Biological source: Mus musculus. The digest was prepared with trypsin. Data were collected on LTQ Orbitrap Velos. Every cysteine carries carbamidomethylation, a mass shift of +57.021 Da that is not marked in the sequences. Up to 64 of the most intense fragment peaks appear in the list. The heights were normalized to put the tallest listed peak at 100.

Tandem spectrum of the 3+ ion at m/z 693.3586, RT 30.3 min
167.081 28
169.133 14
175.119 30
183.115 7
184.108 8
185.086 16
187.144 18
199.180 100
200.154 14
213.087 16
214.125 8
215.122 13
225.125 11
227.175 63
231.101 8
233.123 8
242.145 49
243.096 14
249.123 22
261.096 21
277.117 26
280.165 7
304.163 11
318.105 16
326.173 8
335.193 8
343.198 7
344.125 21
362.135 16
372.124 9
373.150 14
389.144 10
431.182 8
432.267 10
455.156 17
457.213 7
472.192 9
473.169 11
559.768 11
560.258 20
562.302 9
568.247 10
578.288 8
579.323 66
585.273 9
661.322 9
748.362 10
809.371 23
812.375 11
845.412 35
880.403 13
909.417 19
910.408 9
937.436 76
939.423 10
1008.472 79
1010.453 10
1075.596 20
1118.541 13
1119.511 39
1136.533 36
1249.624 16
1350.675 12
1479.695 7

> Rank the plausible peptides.
LLLQMETIQAGADDFKER, confident, 99%

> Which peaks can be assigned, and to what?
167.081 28 ?
169.133 14 ?
175.119 30 y1
183.115 7 ?
184.108 8 ?
185.086 16 ?
187.144 18 ?
199.180 100 a2
200.154 14 ?
213.087 16 ?
214.125 8 ?
215.122 13 ?
225.125 11 ?
227.175 63 b2
231.101 8 ?
233.123 8 ?
242.145 49 ?
243.096 14 ?
249.123 22 ?
261.096 21 ?
277.117 26 ?
280.165 7 ?
304.163 11 y2
318.105 16 ?
326.173 8 ?
335.193 8 ?
343.198 7 int. TIQ
344.125 21 int. MET-H2O
362.135 16 int. MET
372.124 9 ?
373.150 14 ?
389.144 10 ?
431.182 8 ?
432.267 10 ?
455.156 17 ?
457.213 7 ?
472.192 9 ?
473.169 11 ?
559.768 11 y10-H2O++
560.258 20 y10-NH3++
562.302 9 y4-NH3
568.247 10 ?
578.288 8 ?
579.323 66 y4
585.273 9 ?
661.322 9 ?
748.362 10 ?
809.371 23 y6
812.375 11 ?
845.412 35 ?
880.403 13 y7
909.417 19 ?
910.408 9 ?
937.436 76 y8
939.423 10 ?
1008.472 79 y9
1010.453 10 ?
1075.596 20 ?
1118.541 13 y10-H2O
1119.511 39 y10-NH3
1136.533 36 y10
1249.624 16 y11
1350.675 12 y12
1479.695 7 y13

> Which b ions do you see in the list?
b2.

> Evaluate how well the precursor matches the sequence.
Referenced to the computed m/z of 693.3577, the error is +1.2 ppm.